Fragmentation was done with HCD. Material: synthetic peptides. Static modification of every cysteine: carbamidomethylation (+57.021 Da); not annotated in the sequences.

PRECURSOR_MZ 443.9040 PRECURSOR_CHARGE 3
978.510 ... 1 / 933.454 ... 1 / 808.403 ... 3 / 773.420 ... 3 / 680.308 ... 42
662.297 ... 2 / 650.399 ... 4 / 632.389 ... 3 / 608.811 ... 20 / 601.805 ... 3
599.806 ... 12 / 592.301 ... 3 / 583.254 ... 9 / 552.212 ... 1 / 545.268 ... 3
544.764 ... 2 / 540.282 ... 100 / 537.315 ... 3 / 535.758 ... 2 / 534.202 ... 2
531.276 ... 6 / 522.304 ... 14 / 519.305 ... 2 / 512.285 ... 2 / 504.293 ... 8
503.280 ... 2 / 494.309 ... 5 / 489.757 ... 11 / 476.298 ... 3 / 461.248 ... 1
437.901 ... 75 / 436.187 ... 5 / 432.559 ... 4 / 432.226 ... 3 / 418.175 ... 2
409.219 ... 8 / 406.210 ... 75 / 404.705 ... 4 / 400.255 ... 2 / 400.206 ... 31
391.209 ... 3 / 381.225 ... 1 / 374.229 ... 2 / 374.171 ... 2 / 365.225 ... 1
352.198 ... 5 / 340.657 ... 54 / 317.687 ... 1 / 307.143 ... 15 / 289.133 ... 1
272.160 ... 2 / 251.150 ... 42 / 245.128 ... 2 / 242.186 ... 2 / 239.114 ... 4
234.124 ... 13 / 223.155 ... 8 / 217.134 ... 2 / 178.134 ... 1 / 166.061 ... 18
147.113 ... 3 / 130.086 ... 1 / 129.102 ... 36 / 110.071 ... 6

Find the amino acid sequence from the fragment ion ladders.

The precursor ion at m/z 443.9040 carries charge 3+, so its neutral mass is 1328.690 Da.

y series, read from the C-terminus, starting from water plus a proton (19.018):
y1 147.113: +128.095 = K
y2 307.143: +160.030 = C(+57.02)
y3 436.187: +129.044 = E
y4 583.254: +147.067 = F
y5 680.308: +97.054 = P
y6 808.403: +128.095 = K
y8 978.510: +170.107 = a gap that may be A + V, or G + L/I (this step gives no order)
MH+ exceeds the last y ion by 351.19, corresponding to a stretch that the mass alone does not identify

Reading from the N-terminal end, the b series starts at a proton (1.007):
b2 251.150: +250.143 = a gap that may be H + L/I (this step gives no order)
b3 352.198: +101.048 = T
b4 409.219: +57.021 = G
b5 522.304: +113.085 = L/I
b6 650.399: +128.095 = K

Sequence with mass gaps: [250.143 Da]TGLKPFECK. Each L may be isoleucine.

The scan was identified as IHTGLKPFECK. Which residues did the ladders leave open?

IH accounts for the 250.143 gap (calc. 250.143).
Its calculated mass is 1328.691 Da, and the precursor gives 1328.690.

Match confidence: 0.99
Peaks accounted for: imm H (110.071), y1-H2O (129.102), y1-NH3 (130.086), y1 (147.113), internal-PF-CO (217.134), a2 (223.155), internal-HT (239.114), internal-LK (242.186), internal-PF (245.128), b2 (251.150), internal-TGL (272.160), y2-H2O (289.133), y2 (307.143), y5 2+ (340.657), b3 (352.198), b7-H2O 2+ (365.225), internal-PFE (374.171), b7 2+ (374.229), a4 (381.225), b4-H2O (391.209), internal-TGLK (400.255), y6 2+ (404.705), y10 3+ (406.210), b4 (409.219), y3-H2O (418.175), y3 (436.187), parent-H2O 3+ (437.901), y7 2+ (461.248), y8 2+ (489.757), a5 (494.309), b9-H2O 2+ (503.280), b5-H2O (504.293), b9 2+ (512.285), b5 (522.304), y9-H2O 2+ (531.276), internal-PFEC (534.202), y9 2+ (540.282), y4 (583.254), b10 2+ (592.301), y10-H2O 2+ (599.806), y10 2+ (608.811), b6-H2O (632.389), b6 (650.399), y5-H2O (662.297), y5 (680.308), y6 (808.403), y8 (978.510)